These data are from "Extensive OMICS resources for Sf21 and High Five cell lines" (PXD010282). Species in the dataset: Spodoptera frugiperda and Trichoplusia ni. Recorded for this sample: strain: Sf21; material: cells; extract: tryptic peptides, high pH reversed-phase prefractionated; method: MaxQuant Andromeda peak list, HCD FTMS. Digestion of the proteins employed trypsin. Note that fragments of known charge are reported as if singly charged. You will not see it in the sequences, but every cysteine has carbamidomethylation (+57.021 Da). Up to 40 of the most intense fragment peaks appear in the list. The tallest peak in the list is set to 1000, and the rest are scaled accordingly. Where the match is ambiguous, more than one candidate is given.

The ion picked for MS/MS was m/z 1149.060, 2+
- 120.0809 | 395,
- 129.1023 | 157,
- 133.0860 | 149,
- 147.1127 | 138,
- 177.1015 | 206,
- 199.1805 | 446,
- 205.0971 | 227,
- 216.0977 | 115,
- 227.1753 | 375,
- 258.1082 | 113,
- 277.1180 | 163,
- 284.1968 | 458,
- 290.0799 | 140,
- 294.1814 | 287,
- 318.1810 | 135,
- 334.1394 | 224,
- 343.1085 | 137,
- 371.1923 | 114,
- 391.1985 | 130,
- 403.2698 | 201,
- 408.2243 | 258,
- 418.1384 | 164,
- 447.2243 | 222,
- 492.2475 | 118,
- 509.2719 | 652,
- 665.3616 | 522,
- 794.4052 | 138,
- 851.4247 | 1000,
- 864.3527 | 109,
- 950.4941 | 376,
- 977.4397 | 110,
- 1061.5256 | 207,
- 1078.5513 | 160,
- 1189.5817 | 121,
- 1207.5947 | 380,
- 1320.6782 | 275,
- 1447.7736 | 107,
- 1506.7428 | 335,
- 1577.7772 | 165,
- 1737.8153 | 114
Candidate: ILGFECAGEIEQVGEGVTNFK (confidence 0.99)
Mods: only the fixed ones | Chemical formula: C101H157N25O34S | Bond coverage: 16 of 20 | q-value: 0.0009 | Precursor neutral mass: 2296.105 Da | Stretches of unproven order: F4-E5, G8-E9, G16-V17
Marked peaks: 851.4247 [y(8)], 509.2719 [y(4)], 665.3616 [y(6)], 284.1968 [b(3)], 199.1805 [a(2)], 120.0809 [imm. F], 1207.5947 [y(11)], 950.4941 [y(9)], 227.1753 [b(2)], 1506.7428 [y(14)], 294.1814 [y(2)], 1320.6782 [y(12)], 408.2243 [y(3)], 205.0971 [int. GF], 334.1394 [int. GFE], 447.2243 [int. LGFE], 1061.5256 [y(10)-NH3], 177.1015 [int. GF-CO], 1577.7772 [y(15)], 418.1384 [int. ECAG], 277.1180 [int. FE], 1078.5513 [y(10)], 129.1023 [y(1)-H2O], 290.0799 [int. EC], 794.4052 [y(7)], 147.1127 [y(1)], 318.1810 [int. LGF], 391.1985 [y(3)-NH3], 1189.5817 [y(11)-H2O], 492.2475 [y(4)-NH3], 216.0977 [int. TN], 371.1923 [int. IEQ], 1737.8153 [y(16)], 258.1082 [int. EQ], 977.4397 [b(9)]